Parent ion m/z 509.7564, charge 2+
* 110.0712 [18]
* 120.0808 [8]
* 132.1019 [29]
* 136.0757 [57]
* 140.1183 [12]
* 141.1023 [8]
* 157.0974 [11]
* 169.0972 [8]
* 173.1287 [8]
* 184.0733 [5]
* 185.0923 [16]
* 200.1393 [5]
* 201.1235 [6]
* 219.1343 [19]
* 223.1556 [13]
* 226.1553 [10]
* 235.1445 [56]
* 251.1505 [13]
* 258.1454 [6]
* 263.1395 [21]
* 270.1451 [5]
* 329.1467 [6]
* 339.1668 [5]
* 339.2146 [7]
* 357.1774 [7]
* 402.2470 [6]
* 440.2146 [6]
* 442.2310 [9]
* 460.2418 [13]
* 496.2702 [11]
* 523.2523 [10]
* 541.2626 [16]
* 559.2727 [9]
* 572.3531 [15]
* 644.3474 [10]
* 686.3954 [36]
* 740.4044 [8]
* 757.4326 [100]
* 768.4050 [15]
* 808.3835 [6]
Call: SPATTTPSGSL (confidence 99%)
Elemental formula: C42H71N11O18 | Calculated mass: 1017.4979 Da | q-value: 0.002 | Protein: E3 ubiquitin-protein ligase NEURL1B (NEURL1B, A8MQ27) | Taxon: Homo sapiens | Observed mass: 1017.498 Da | Residues the ladder does not order: S1-P2, A3-T4, P7-G9
Ion assignments: y1 132.1019 | a2 157.0974 | b2 185.0923 | y2-H2O 201.1235 | y2 219.1343 | y3-H2O 258.1454 | internal-PAT 270.1451 | internal-PSGS 329.1467 | b4-H2O 339.1668 | b4 357.1774 | b5-H2O 440.2146 | y5-H2O 442.2310 | y5 460.2418 | b6-H2O 541.2626 | b6 559.2727
Probably co-isolated: VYANGIRNI, 2+, precursor 510.28. Ions: b2 263.1395 | y3 402.2470 | y5 572.3531 | y6 686.3954 | y7 757.4326

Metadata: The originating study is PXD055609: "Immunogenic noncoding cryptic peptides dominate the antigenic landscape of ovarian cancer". Source species: Homo sapiens. Conditions of this sample: clinical group: metastatic ovarian cancer; extract: HLA class I immunopeptidome. Data were acquired on peptides that had not been treated with a protease. The measurements used Orbitrap Eclipse as the mass spectrometer and HCD for fragmentation.